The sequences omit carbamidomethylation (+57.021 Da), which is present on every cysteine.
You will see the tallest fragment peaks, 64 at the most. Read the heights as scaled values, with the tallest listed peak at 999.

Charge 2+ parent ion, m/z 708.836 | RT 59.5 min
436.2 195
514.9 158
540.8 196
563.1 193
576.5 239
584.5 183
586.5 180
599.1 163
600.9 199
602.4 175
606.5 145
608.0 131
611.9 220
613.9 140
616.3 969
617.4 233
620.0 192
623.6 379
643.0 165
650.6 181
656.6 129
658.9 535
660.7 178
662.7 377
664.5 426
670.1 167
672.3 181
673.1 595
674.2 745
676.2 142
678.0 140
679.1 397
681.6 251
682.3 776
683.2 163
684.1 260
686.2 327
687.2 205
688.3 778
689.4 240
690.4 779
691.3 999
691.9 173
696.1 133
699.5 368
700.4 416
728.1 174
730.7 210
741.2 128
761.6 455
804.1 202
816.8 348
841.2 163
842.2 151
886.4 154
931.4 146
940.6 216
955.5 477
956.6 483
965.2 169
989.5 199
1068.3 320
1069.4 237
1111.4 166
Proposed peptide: GQYLNQNYFNR
Posterior probability: 0.99
Modified residues: none; Molecular formula: C63H89N19O19; Theoretical neutral mass: 1415.6582 Da; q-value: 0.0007; Order taken from the database: G1-Q2, Q6-N7, F9-R11
Peaks accounted for:
  436.2 y3
  599.1 y4
  955.5 y7
  1068.3 y8
  616.3 y9²⁺
  576.5 b5
  699.5 prec-H2O²⁺
  1069.4 y8 isotope

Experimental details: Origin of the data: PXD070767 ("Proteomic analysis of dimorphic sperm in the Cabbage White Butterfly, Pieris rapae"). The biological source of the sample is Pieris rapae rapae. The sample: health: wild-caught adult male. Digested with trypsin. The instrument in this experiment was Orbitrap Fusion Lumos; ions were fragmented by CID. Fragment tolerance: 0.5 m/z.